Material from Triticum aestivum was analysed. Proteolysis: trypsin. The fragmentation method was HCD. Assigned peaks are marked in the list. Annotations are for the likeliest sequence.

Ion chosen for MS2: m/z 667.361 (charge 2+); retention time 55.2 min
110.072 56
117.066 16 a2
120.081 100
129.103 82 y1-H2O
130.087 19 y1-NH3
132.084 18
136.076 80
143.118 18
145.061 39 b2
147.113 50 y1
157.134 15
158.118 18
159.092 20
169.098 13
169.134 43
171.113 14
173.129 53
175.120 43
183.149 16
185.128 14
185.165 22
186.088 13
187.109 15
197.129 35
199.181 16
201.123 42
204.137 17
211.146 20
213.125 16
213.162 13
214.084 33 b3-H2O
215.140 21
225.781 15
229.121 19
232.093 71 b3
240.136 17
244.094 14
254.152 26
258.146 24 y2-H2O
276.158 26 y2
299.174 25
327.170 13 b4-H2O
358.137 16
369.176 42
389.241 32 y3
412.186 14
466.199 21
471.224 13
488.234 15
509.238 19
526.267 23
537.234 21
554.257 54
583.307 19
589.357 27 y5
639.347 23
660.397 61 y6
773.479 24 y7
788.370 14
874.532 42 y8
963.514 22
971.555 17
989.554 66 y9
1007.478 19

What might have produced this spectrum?
SGSLDTLASIIEK (confidence 0.99)

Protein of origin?
Uncharacterized protein (A0A3B6AV72), residues 195 to 207; it is shared, with other genes numbering 2.